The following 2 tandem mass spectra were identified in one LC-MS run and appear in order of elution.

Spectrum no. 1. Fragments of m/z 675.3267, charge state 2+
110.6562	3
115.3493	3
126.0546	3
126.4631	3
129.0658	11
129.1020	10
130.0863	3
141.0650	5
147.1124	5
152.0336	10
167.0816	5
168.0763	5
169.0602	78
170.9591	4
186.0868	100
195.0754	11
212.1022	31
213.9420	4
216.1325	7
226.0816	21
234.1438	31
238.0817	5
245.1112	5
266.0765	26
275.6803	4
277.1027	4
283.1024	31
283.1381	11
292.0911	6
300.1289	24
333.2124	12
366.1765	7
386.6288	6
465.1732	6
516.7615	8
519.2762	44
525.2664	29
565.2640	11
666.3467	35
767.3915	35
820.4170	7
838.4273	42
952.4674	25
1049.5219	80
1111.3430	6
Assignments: y_1 +K 147.11; y_2 +S 234.14; y_3 +V 333.21; y_5 +GE 519.28; y_6 +F 666.35; y_7 +T 767.39; y_8 +A 838.43; y_9 +N 952.47; y_10 +P 1049.52; y_10++ 525.27; b_2 +GQ 186.09; b_3 +N 300.13; y_1-H2O 129.10; y_1-NH3 130.09; y_2-H2O 216.13; y_8-H2O 820.42; b_2-H2O 168.08; b_2-NH3 169.06; b_3-NH3 283.10; internal NP 212.10; internal PNA 283.14
Interpretation: GQNPNATFGEVSK at M+1
Assignment confidence: 90%
Modifications: none; Calculated monoisotopic mass: 1347.6419 Da; Measured neutral mass: 1348.639 Da (M+1 peak); Order not fixed by the main ion series: G1-Q2, G9-E10

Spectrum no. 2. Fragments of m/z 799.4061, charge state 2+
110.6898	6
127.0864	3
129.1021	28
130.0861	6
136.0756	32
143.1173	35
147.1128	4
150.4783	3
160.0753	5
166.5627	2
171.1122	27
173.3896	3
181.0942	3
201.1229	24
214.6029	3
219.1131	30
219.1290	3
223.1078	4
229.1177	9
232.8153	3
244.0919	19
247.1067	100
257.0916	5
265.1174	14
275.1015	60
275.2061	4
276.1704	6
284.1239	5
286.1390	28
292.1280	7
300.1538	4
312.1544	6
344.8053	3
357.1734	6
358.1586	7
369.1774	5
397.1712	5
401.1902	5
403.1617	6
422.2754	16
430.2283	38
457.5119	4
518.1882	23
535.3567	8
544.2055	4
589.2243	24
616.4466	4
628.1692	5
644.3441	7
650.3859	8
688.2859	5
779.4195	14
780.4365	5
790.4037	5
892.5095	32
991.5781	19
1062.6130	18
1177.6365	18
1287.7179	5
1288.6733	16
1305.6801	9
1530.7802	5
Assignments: y_1 +K 147.11; y_2 +K 275.21; y_3 +F 422.28; y_4 +I 535.36; y_5 +D 650.39; y_6 +E 779.42; y_7 +L 892.51; y_8 +V 991.58; y_9 +A 1062.61; y_10 +D 1177.64; y_11 +Q 1305.68; y_1-H2O 129.10; y_1-NH3 130.09; y_11-NH3 1288.67; y_11-H2O++ 644.34; b_2-H2O 275.10; b_3-H2O 403.16; b_4-H2O 518.19; b_5-H2O 589.22; b_6-H2O 688.29; a_2 265.12; prec-H2O++ 790.40; internal AV-CO 143.12; internal AV 171.11; internal DI-CO 201.12; internal DI 229.12; internal QD 244.09; internal FK 276.17; internal DAV 286.14; internal YQ 292.13; internal LED 358.16; imm(Y) 136.08
Interpretation: [Acetyl]-SYQDAVLEDIFKK
Assignment confidence: 99%
Modifications: acetylation on the N-terminus; Calculated monoisotopic mass: 1596.8035 Da; Precursor mass error: -3.7 ppm; Protein's organism: Homo sapiens; Measured neutral mass: 1596.798 Da; Order not fixed by the main ion series: S1-Y2

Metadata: The sample under study is from Homo sapiens. Proteolytic enzyme: trypsin. Fragmented by HCD.